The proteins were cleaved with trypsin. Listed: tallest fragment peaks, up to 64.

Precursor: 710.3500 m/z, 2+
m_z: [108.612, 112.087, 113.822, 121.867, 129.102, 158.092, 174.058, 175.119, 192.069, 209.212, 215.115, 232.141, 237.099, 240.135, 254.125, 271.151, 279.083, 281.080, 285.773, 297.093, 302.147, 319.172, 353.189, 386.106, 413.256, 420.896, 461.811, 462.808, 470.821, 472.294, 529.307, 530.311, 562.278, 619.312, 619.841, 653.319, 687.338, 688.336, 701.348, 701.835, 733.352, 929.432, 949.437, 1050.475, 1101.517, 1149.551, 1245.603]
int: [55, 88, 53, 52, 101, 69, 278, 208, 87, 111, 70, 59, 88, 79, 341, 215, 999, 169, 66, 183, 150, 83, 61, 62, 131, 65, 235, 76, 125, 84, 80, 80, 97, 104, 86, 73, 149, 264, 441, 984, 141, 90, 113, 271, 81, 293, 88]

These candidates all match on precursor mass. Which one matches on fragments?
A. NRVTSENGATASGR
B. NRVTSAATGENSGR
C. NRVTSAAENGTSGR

The answer is NRVTSENGATASGR, option A. b and y ions that find a matching peak: 14 for A, 10 for B and 10 for C.

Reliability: secure, 99%
Annotated peaks:
imm R-NH3	112.087
y1-NH3	158.092
y1	175.119
y2-NH3	215.115
y2	232.141
b2-NH3	254.125
b2	271.151
y3-NH3	302.147
y3	319.172
b3-NH3	353.189
y7	619.312
y13++	653.319
b6	687.338
prec-H2O++	701.348
prec-NH3++	701.835
y8	733.352
b9	929.432
y10	949.437
y11	1050.475
b11	1101.517
y12	1149.551
b13	1245.603